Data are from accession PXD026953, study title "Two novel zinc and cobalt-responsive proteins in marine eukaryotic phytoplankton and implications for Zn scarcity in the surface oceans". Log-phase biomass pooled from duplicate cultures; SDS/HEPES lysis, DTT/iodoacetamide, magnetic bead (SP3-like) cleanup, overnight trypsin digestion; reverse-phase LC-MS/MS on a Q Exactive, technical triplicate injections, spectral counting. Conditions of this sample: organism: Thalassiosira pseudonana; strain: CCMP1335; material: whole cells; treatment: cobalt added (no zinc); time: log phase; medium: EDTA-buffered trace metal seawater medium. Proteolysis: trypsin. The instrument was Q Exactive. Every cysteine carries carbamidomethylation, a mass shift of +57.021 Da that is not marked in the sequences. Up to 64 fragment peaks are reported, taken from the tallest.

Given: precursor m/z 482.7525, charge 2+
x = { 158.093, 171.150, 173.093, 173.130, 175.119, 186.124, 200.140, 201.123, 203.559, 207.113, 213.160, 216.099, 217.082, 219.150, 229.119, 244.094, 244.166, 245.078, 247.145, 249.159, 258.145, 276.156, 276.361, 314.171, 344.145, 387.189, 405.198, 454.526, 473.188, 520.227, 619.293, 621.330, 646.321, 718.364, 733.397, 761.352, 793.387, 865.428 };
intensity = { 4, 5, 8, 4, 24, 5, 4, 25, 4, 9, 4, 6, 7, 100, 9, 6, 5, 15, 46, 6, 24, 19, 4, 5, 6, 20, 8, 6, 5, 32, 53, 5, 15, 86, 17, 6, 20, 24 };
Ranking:
  VFVVDEEK | 99%
Monoisotopic mass: 963.4913 Da
Matched intensity: 69%
Bond coverage: 6 of 7
Observed mass: 963.490 Da
Assigned peaks:
mz,ion
217.08,internal-DE-CO
219.15,a2
245.08,internal-DE
247.15,b2
258.15,y2-H2O
276.16,y2
314.17,internal-VVD
344.15,internal-VDE
387.19,y3-H2O
405.20,y3
473.19,internal-VDEE
520.23,y4
619.29,y5
718.36,y6
865.43,y7